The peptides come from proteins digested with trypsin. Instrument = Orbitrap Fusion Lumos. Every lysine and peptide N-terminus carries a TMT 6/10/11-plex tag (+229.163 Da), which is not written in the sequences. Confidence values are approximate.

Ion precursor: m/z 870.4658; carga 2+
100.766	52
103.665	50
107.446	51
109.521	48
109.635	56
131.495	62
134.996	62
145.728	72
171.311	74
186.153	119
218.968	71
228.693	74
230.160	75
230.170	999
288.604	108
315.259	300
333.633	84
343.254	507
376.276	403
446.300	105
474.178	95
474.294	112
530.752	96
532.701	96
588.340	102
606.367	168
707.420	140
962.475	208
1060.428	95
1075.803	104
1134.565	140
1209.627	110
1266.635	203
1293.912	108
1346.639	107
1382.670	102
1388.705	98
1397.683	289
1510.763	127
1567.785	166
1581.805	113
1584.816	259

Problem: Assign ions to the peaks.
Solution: y1 +K = 376.276 | y3 +TE = 606.367 | y4 +T = 707.420 | y10 = 1209.627 | y11 +G = 1266.635 | y12 +M = 1397.683 | b1 +I = 343.254 | b2 +M = 474.294 | b4 +GG = 588.340 | b8 = 962.475 | b10 +AT = 1134.565 | b12-H2O = 1346.639 | a1 = 315.259 | a2 = 446.300 | intact tag = 230.170

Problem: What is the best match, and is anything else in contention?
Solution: IMGGSGTEATTEK
Conf.: confident, 99%
Close rivals: none close